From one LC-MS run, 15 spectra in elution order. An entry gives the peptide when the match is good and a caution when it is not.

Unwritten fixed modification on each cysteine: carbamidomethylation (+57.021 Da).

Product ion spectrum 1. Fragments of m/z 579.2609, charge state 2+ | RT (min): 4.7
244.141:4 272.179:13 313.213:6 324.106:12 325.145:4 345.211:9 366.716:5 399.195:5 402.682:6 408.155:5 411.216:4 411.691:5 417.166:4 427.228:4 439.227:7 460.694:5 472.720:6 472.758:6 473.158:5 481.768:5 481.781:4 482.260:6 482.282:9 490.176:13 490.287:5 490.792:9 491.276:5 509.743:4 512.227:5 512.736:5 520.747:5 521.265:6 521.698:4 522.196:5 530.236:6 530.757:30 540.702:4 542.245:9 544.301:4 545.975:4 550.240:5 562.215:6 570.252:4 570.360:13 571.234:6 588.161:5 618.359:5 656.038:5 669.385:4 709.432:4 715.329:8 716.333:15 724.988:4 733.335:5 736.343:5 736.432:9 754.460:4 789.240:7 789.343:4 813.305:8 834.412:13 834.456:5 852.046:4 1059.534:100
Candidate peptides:
#1 RS(ph)PS(ph)PKPTK, fairly confident, 90%
Protein's organism: Homo sapiens
Precursor neutral mass: 1156.507 Da
Ions assigned: 490.176 is b_4-H3PO4 | 570.360 is y_5 | 834.412 is y_7 | 324.106 is b_2 | 736.432 is y_7-H3PO4 | 345.211 is y_3 | 715.329 is b_6-H3PO4 | 813.305 is b_6 | 588.161 is b_4 | 570.252 is prec-H2O++

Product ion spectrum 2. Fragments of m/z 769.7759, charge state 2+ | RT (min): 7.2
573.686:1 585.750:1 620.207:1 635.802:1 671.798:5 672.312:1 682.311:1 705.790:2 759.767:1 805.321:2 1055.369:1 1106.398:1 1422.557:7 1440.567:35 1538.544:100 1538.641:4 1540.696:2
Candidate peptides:
#1 SQGCSRET(ph)S(ph)PNR, leaning, 70%
#2 SQGCS(ph)RETS(ph)PNR, doubtful, 10%
#3 S(ph)QGCSRETS(ph)PNR, doubtful, 5%
#4 another sequence or form, doubtful, 15%
Too few site-determining ions to place the modification firmly.
Protein's organism: Homo sapiens
Precursor neutral mass: 1537.537 Da
Ions assigned, assuming the first: 1538.544 is prec | 805.321 is b_7 | 1106.398 is y_8 | 1055.369 is b_9-H3PO4

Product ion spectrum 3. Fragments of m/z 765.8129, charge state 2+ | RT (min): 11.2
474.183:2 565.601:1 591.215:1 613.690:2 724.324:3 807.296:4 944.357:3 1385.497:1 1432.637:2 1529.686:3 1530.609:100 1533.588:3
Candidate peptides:
#1 TNEEIHSESY(ph)NK, leaning, 75%
#2 TNEEIHSES(ph)YNK, doubtful, 15%
Too few site-determining ions to place the modification firmly.
Protein's organism: Homo sapiens
Precursor neutral mass: 1529.611 Da
Ions assigned, assuming the first: 1530.609 is prec | 807.296 is y_6 | 724.324 is b_6 | 944.357 is y_7 | 474.183 is b_4 | 591.215 is y_4

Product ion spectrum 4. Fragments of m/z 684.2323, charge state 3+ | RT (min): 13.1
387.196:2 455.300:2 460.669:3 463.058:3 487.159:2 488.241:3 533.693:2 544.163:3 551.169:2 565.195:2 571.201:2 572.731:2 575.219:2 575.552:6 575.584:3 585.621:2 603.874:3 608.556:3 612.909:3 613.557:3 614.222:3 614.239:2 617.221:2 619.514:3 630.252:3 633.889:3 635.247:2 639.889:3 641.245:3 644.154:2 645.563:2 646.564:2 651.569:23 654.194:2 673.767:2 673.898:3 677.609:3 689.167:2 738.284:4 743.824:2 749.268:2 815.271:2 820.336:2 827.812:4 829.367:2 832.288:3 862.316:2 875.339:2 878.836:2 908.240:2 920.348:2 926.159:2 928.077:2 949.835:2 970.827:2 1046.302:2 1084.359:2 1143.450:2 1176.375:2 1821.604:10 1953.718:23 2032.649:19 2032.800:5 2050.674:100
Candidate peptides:
#1 NDS(ph)GDHSDHMHYY(ph)QGK, leaning, 70%
#2 NDSGDHS(ph)DHMHYY(ph)QGK, doubtful, 15%
#3 NDS(ph)GDHSDHMHY(ph)YQGK, doubtful, 5%
Too few site-determining ions to place the modification firmly.
Protein's organism: Homo sapiens
Precursor neutral mass: 2049.675 Da
Ions assigned, assuming the first: 2050.674 is prec | 651.569 is prec-H3PO4+++ | 1821.604 is y_14 | 827.812 is y_13++ | 738.284 is y_5 | 908.240 is b_8 | 575.219 is y_4 | 862.316 is y_14-H3PO4++ | 875.339 is y_6 | 1143.450 is y_8 | 689.167 is b_6-NH3

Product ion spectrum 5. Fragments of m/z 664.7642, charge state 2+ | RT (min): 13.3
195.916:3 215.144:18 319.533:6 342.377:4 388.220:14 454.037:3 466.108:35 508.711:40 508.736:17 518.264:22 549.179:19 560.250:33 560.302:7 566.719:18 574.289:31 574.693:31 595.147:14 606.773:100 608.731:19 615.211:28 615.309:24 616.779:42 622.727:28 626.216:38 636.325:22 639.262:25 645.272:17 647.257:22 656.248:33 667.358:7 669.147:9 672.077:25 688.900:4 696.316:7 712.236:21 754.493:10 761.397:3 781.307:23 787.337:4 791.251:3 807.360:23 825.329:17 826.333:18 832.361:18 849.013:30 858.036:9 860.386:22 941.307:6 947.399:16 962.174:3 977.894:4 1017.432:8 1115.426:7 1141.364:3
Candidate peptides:
#1 LTS(ph)DEEGEPSGK, fairly confident, 90%
#2 LT(ph)SDEEGEPSGK, doubtful, 10%
Too few site-determining ions to place the modification firmly.
Protein's organism: Homo sapiens
Precursor neutral mass: 1327.514 Da
Ions assigned, assuming the first: 508.711 is y_10-H3PO4++ | 626.216 is b_5 | 656.248 is prec-NH3++ | 574.289 is y_6 | 549.179 is y_10-NH3++ | 832.361 is y_8 | 947.399 is y_9 | 388.220 is y_4 | 941.307 is b_8

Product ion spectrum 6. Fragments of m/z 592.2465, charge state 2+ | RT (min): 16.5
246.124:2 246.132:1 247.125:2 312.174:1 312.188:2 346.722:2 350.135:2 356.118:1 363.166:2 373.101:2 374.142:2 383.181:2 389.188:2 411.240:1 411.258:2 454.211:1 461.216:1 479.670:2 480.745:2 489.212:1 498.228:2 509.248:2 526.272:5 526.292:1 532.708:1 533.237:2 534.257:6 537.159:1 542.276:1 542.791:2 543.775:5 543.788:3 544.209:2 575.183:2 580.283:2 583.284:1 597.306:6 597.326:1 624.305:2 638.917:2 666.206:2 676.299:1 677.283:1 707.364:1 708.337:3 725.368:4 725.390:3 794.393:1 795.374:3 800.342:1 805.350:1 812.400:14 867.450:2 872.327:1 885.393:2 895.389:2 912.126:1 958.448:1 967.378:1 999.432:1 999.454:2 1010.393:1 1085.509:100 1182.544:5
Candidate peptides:
#1 GS(ph)FSQADVHR, confident, 99%
Protein's organism: Homo sapiens
Precursor neutral mass: 1182.478 Da
Ions assigned: 812.400 is y_7 | 597.306 is y_5 | 526.272 is y_4 | 725.368 is y_6 | 708.337 is y_6-NH3 | 795.374 is y_7-NH3 | 509.248 is y_4-NH3 | 580.283 is y_5-NH3 | 489.212 is b_5-H3PO4 | 312.174 is y_2 | 794.393 is y_7-H2O | 411.240 is y_3 | 707.364 is y_6-H2O | 872.327 is b_8

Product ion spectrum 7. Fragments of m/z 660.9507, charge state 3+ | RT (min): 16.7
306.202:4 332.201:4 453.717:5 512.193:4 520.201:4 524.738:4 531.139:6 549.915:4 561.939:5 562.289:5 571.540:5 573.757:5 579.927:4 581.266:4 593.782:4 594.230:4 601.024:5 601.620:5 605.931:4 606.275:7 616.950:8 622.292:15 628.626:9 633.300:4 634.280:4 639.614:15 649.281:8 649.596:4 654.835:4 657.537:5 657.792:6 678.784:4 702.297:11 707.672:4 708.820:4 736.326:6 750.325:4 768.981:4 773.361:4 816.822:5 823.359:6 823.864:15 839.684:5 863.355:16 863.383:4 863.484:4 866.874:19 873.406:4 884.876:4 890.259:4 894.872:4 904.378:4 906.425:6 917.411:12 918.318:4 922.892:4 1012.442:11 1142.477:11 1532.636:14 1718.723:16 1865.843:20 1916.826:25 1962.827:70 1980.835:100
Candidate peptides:
#1 M(ox)TSLETKTSDTETEPS(ph)K, tentative, 40%
#2 M(ox)TSLETKTSDTET(ph)EPSK, tentative, 40%
#3 another sequence or form, doubtful, 20%
Too few site-determining ions to place the modification firmly.
Protein's organism: Homo sapiens
Precursor neutral mass: 1979.830 Da
Ions assigned, assuming the first: 1980.835 is prec | 866.874 is y_15++ | 639.614 is prec-CH4SO+++ | 1532.636 is y_13 | 702.297 is y_12++ | 606.275 is b_11++ | 823.359 is y_14++ | 773.361 is y_7-H3PO4

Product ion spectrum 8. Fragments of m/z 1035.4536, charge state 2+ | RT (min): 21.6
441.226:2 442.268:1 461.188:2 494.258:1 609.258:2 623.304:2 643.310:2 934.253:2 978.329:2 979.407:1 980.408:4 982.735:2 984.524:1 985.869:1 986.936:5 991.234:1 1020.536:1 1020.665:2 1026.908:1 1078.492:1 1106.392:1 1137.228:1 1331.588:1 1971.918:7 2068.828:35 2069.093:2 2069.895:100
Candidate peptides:
#1 RSSQPSPT(ph)AVPASDS(ph)PPTK, tentative, 50%
#2 RSS(ph)QPSPTAVPASDS(ph)PPTK, doubtful, 15%
#3 RS(ph)SQPSPTAVPASDS(ph)PPTK, doubtful, 10%
#4 RSSQPS(ph)PTAVPASDS(ph)PPTK, doubtful, 10%
#5 another sequence or form, doubtful, 15%
Too few site-determining ions to place the modification firmly.
Protein's organism: Homo sapiens
Precursor neutral mass: 2068.893 Da
Ions assigned, assuming the first: 609.258 is y_5 | 441.226 is b_4-H2O | 643.310 is b_6 | 979.407 is y_9 | 1078.492 is y_10 | 442.268 is y_4

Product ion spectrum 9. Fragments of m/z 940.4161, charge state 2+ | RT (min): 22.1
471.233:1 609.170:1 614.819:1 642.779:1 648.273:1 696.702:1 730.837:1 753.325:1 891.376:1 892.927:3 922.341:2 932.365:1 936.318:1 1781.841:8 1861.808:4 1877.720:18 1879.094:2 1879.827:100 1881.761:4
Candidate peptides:
#1 RTGSS(ph)SSILSASSESSEK, doubtful, 15%
#2 RTGS(ph)SSSILSASSESSEK, doubtful, 10%
#3 RTGSSSS(ph)ILSASSESSEK, doubtful, 10%
#4 RTGSSSSILS(ph)ASSESSEK, doubtful, 5%
#5 another sequence or form, tentative, 60%
Too few site-determining ions to place the modification firmly.
Precursor neutral mass: 1878.818 Da
Ions assigned, assuming the first: 1879.827 is prec | 642.779 is b_13-NH3++ | 753.325 is y_7 | 471.233 is b_5-H3PO4 | 648.273 is y_6-H2O

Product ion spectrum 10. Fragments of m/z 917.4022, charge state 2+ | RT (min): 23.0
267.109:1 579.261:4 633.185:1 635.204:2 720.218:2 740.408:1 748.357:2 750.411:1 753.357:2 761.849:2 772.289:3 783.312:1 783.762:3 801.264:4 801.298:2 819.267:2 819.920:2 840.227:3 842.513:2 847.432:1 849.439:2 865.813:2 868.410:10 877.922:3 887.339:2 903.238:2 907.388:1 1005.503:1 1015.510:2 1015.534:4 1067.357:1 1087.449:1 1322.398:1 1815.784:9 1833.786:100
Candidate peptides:
#1 RAS(ph)S(ph)ASVPAVGASAEGTR, leaning, 75%
#2 RASS(ph)AS(ph)VPAVGASAEGTR, doubtful, 5%
#3 RAS(ph)SAS(ph)VPAVGASAEGTR, doubtful, 5%
Too few site-determining ions to place the modification firmly.
Protein's organism: Homo sapiens
Precursor neutral mass: 1832.790 Da
Ions assigned, assuming the first: 1833.786 is prec | 868.410 is prec-H3PO4++ | 801.264 is b_7-H2O | 1015.510 is y_11 | 720.218 is b_6 | 748.357 is y_8 | 819.267 is b_7 | 847.432 is y_9 | 633.185 is b_5

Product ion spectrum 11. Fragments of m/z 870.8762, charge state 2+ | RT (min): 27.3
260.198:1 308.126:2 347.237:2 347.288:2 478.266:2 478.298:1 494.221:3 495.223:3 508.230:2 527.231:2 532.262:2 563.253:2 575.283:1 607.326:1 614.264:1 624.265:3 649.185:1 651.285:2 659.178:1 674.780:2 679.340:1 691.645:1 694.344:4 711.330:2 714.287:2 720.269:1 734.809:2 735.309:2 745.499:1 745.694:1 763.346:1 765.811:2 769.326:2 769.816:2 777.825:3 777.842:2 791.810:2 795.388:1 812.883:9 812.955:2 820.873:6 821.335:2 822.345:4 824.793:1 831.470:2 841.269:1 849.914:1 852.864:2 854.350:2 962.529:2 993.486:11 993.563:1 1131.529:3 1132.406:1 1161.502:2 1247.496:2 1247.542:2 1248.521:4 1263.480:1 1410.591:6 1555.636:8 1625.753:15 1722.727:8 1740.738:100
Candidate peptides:
#1 VSSGYSS(ph)PTTSEMSIK, tentative, 55%
#2 VSSGYS(ph)SPTTSEMSIK, tentative, 45%
Too few site-determining ions to place the modification firmly.
Protein's organism: Homo sapiens
Precursor neutral mass: 1739.738 Da
Ions assigned, assuming the first: 1740.738 is prec | 993.486 is y_9 | 1410.591 is y_12 | 694.344 is y_6 | 777.825 is y_14++ | 624.265 is y_11++ | 494.221 is b_5 | 563.253 is b_6-H2O | 821.335 is y_15++ | 1247.542 is y_11 | 478.266 is y_4 | 1263.480 is b_12 | 260.198 is y_2 | 795.388 is y_7 | 575.283 is y_11-H3PO4++

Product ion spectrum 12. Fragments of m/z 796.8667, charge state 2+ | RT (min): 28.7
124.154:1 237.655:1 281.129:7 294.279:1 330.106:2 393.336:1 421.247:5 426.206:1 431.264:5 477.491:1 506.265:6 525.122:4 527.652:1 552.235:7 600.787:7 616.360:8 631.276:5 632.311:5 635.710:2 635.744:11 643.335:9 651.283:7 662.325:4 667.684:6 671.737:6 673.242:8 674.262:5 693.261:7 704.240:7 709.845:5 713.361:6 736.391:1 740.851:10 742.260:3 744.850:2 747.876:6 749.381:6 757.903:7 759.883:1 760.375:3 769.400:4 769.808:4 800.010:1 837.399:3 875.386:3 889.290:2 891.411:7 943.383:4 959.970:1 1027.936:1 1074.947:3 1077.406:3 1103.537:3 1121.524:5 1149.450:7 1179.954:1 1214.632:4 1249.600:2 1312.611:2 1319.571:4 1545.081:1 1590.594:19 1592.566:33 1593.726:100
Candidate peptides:
#1 NPS(ph)PLLMQNQNTR, fairly confident, 90%
Protein's organism: Homo sapiens
Precursor neutral mass: 1591.719 Da
Ions assigned: 281.129 is b_3-H3PO4 | 891.411 is y_7 | 747.876 is prec-H3PO4++ | 632.311 is y_5 | 1214.632 is y_10 | 760.375 is y_6

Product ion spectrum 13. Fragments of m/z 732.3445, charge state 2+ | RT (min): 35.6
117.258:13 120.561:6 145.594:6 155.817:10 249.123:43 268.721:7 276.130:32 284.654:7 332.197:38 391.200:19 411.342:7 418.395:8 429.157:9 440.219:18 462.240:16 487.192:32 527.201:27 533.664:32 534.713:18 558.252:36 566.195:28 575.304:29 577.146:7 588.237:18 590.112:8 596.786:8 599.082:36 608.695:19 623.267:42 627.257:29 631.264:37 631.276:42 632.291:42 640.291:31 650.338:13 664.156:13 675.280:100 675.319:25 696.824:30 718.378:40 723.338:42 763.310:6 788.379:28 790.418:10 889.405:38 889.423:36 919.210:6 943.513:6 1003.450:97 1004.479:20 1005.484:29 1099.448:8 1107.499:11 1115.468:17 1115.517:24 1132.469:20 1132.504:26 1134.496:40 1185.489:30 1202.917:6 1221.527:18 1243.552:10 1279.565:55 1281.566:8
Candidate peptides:
#1 AIFENTLSTY(ph)PK, confident, 99%
Protein's organism: Homo sapiens
Precursor neutral mass: 1462.674 Da
Ions assigned: 675.280 is y_5 | 1003.450 is y_8 | 1279.565 is y_10 | 631.276 is y_10-H2O++ | 723.338 is prec-H2O++ | 332.197 is b_3 | 889.405 is y_7 | 558.252 is b_5-NH3 | 487.192 is y_3 | 640.291 is y_10++ | 696.824 is y_11++ | 1132.504 is y_9 | 588.237 is y_4 | 1115.468 is y_9-NH3

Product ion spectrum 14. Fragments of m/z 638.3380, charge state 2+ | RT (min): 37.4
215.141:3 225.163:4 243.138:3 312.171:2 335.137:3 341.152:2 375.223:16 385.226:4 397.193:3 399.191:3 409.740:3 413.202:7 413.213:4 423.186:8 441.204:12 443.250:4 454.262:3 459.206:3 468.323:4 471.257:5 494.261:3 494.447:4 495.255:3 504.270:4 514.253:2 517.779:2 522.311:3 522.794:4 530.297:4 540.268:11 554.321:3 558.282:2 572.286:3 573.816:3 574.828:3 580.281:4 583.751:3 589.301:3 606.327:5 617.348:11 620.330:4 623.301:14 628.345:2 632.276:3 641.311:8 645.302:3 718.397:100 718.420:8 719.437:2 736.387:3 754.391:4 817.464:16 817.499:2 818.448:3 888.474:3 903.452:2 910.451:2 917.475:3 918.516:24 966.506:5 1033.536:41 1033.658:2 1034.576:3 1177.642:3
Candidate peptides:
#1 ELDTVTLEDIK, confident, 99%
Protein's organism: Homo sapiens
Precursor neutral mass: 1274.661 Da
Ions assigned: 718.397 is y_6 | 1033.536 is y_9 | 918.516 is y_8 | 375.223 is y_3 | 817.464 is y_7 | 441.204 is b_4-H2O | 540.268 is b_5-H2O | 617.348 is y_5 | 641.311 is b_6-H2O | 443.250 is internal-VTLE | 504.270 is y_4 | 754.391 is b_7-H2O | 459.206 is b_4 | 243.138 is b_2 | 215.141 is a_2 | 573.816 is y_10++ | 558.282 is b_5

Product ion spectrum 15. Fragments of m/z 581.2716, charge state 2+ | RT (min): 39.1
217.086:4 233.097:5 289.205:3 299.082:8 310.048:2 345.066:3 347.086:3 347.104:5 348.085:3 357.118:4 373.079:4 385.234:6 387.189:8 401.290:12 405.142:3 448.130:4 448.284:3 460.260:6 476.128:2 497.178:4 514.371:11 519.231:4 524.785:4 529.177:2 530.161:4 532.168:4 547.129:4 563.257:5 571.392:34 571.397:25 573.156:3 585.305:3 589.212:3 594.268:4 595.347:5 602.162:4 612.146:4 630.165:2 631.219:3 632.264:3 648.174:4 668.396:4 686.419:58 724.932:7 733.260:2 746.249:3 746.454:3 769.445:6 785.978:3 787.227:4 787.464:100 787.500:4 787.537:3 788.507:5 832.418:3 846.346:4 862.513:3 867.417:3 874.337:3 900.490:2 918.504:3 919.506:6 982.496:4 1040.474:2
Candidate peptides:
#1 Y(ph)MTDGILLR, confident, 99%
Protein's organism: Homo sapiens
Precursor neutral mass: 1160.529 Da
Ions assigned: 787.464 is y_7 | 686.419 is y_6 | 571.392 is y_5 | 401.290 is y_3 | 514.371 is y_4 | 387.189 is internal-TDGI | 385.234 is y_7-H2O++ | 769.445 is y_7-H2O | 233.097 is internal-MT | 448.130 is a_3 | 648.174 is b_5 | 846.346 is a_7 | 874.337 is b_7 | 918.504 is y_8 | 405.142 is internal-MTDG | 347.086 is a_2 | 630.165 is b_5-H2O | 476.128 is b_3 | 900.490 is y_8-H2O

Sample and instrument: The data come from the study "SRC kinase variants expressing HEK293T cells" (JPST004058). This sample is of Homo sapiens origin. Sample details: strain: HEK293T; material: cell lysate; extract: TiO2 phosphopeptide enrichment. enzyme=trypsin.